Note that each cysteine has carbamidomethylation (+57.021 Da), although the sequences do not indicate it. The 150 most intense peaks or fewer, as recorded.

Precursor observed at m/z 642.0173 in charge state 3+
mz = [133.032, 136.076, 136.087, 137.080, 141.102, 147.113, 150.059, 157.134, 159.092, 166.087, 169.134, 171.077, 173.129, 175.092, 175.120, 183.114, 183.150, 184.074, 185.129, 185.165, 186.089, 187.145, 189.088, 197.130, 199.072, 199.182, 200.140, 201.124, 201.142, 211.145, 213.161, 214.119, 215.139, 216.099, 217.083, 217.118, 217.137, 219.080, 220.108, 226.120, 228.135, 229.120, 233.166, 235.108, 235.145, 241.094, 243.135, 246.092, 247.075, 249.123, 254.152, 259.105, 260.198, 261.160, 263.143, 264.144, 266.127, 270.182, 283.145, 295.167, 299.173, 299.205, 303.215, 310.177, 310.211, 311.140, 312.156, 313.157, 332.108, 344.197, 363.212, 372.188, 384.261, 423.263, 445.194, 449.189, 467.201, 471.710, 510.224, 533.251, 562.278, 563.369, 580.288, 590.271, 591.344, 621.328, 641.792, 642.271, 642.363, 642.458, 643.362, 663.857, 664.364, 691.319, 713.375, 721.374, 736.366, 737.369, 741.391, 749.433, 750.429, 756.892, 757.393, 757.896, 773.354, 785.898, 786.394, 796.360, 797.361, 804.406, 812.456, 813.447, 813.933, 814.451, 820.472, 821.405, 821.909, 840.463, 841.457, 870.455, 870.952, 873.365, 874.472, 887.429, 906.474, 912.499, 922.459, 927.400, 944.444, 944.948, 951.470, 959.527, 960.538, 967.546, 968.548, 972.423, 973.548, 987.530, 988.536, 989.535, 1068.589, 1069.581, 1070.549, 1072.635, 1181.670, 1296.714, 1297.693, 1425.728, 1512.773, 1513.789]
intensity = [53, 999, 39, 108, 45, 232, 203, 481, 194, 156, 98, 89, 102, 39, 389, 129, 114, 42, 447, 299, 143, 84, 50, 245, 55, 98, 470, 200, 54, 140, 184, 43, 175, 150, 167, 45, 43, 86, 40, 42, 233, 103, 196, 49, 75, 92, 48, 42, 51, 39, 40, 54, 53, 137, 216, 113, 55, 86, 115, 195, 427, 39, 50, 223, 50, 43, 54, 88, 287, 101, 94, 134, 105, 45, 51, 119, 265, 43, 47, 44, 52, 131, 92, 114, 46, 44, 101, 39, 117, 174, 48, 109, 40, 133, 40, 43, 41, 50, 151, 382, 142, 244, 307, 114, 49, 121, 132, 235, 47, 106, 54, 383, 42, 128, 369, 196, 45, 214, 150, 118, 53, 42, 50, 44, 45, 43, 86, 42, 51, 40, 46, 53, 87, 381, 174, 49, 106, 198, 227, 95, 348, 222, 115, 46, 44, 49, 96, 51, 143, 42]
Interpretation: LANISEDLTFAGEFIKR
Reliability: near certain, 99%
Chemical formula: C87H138N22O27; Theoretical neutral mass: 1923.0102 Da; Precursor error: +10.3 ppm; Explained intensity: 29%; Protein: ELMO domain-containing protein (NEMVEDRAFT_v1g171873, A7SLG8); Position in protein: 104-120; Species: Nematostella vectensis; Cleavage: one end was not made by the enzyme
Fragment annotation: 175.120 -> y1+, 303.215 -> y2+, 563.369 -> y4+, 749.433 -> y6+, 820.472 -> y7+, 967.546 -> y8+, 1068.589 -> y9+, 1181.670 -> y10+, 591.344 -> y10++, 713.375 -> y12++, 1512.773 -> y13+, 756.892 -> y13++, 870.455 -> y15++, 185.129 -> b2+, 299.173 -> b3+, 200.140 -> y3-NH3++, 157.134 -> a2+, 332.108 -> int(SED), 445.194 -> int(ISED), 757.393 -> y13++ 13C, 757.896 -> y13++ 13C2, 870.952 -> y15++ 13C, 968.548 -> y8+ 13C, 1513.789 -> y13+ 13C

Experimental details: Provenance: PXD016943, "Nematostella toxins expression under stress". The sample material stems from Nematostella vectensis. Sample details: material: whole polyps (3 females pooled); strain: North Carolina population; treatment: control (20 °C, normal conditions). Protein cleavage by trypsin. Recorded with HCD fragmentation (instrument: Q Exactive).